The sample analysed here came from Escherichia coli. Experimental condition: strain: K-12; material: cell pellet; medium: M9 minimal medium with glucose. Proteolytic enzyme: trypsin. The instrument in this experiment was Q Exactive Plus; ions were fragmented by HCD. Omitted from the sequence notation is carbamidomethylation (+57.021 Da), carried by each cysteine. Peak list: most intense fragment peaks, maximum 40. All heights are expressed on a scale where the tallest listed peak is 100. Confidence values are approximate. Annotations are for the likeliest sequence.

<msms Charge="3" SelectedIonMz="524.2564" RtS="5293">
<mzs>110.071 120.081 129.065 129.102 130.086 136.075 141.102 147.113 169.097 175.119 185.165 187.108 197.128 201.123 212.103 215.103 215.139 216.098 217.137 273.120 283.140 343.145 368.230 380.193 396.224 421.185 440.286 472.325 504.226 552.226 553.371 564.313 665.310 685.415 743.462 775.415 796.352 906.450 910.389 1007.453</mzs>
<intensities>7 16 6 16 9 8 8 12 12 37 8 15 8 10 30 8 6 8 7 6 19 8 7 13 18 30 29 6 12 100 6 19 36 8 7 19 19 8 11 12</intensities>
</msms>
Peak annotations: 175.119 y(1), 421.185 y(3), 552.226 y(4), 665.310 y(5), 796.352 y(6), 910.389 y(7), 1007.453 y(8), 504.226 y(8)^2, 283.140 b(3), 396.224 b(4), 564.313 b(6), 775.415 b(8), 906.450 b(9), 273.120 y(2)-NH3, 368.230 a(4), 141.102 int PA-CO, 169.097 int PA, 212.103 int PN, 343.145 int PNM, 380.193 int PAPN
Match: GPQLPAPNMLMMDR
Confidence in the match: very high
Chemical formula: C66H111N19O19S3; Monoisotopic mass: 1569.7466 Da; Mass error: +0.5 ppm; Share of listed intensity explained: 68%; Bonds covered: 9 of 13; Protein match: 3-hydroxydecanoyl-[acyl-carrier-protein] dehydratase (fabA, P0A6Q4); Residues: 26-39; Species: Escherichia coli; Observed mass: 1569.747 Da; Residues the ladder does not order: G1-Q3, P5-A6, M12-D13